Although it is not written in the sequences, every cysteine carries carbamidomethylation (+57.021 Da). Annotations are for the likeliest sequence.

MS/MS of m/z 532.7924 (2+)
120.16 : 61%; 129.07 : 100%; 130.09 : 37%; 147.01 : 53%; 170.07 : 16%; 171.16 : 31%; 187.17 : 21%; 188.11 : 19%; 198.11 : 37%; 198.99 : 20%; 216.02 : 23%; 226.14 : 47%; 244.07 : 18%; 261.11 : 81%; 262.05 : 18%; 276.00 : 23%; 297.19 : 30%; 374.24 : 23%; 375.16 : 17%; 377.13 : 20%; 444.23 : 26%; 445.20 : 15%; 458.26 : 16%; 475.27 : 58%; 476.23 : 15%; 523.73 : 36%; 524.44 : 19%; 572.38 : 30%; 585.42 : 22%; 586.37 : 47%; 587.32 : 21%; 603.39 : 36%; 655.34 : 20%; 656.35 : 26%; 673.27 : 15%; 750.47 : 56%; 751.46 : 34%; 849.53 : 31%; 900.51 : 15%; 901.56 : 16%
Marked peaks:
m/z 120.16: imm(F)
m/z 129.07: y1-H2O
m/z 147.01: y1
m/z 198.11: b2-H2O
m/z 216.02: b2
m/z 244.07: y2-NH3
m/z 261.11: y2
m/z 297.19: b3-H2O
m/z 374.24: y3
m/z 444.23: b4-H2O
m/z 458.26: y4-NH3
m/z 475.27: y4
m/z 476.23: y4 isotope
m/z 523.73: precursor-H2O++
m/z 585.42: y5-H2O
m/z 603.39: y5
m/z 673.27: b6-H2O
m/z 750.47: y6
m/z 751.46: y6 isotope
m/z 849.53: y7
m/z 900.51: b8-H2O
m/z 901.56: b8-NH3
Rank 1: QSVFQTLNK (secure, 99%)
Modified residues: none
Molecular formula: C47H77N13O15
Monoisotopic mass: 1063.5662 Da
Precursor error: +3.8 ppm
Intensity explained: 64%
Residues whose order the peaks leave open: Q1-S2

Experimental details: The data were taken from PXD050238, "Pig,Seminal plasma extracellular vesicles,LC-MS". Sample organism: Sus scrofa domesticus. The enzyme used for digestion was trypsin. Peptides were fragmented with HCD and the spectra were recorded on Orbitrap Fusion. Low-resolution MS/MS; allow 0.5 m/z on fragment masses.